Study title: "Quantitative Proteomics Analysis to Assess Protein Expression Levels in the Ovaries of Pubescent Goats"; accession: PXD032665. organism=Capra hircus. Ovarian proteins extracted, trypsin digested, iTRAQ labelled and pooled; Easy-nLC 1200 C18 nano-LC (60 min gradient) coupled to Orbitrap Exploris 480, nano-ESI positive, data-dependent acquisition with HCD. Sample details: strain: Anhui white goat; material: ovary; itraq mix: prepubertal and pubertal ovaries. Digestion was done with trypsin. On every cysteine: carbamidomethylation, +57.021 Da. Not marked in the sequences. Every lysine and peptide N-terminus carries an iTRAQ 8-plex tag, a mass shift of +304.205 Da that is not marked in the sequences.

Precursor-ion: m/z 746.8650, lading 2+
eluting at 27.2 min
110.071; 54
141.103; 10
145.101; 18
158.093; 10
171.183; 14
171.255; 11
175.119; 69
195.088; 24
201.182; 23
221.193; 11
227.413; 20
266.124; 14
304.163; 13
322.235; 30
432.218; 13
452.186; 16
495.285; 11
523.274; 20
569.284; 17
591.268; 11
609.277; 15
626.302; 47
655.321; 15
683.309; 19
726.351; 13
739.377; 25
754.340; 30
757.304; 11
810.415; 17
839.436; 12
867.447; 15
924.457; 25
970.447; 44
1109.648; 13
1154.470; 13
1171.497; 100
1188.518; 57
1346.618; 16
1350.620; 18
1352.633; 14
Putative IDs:
1. W(+31.99)CAIGHQER - 90%
Chemical formula: C56[13C]7H97N20[15N]O19S
Theoretical neutral mass: 1491.7196 Da
Mass error: -2.7 ppm
Matched intensity: 58%
Bond coverage: 8 of 8
Stretches of unproven order: none
Matched peaks: 175.119 -> y1; 304.163 -> y2; 432.218 -> y3; 569.284 -> y4; 626.302 -> y5; 739.377 -> y6; 810.415 -> y7; 970.447 -> y8; 523.274 -> b1; 683.309 -> b2; 754.340 -> b3; 867.447 -> b4; 924.457 -> b5; 158.093 -> y1-17; 609.277 -> y5-17; 495.285 -> a1; 655.321 -> a2; 726.351 -> a3; 839.436 -> a4; 195.088 -> internal-GH; 266.124 -> internal-HQ; 452.186 -> internal-GHQE; 110.071 -> immonium H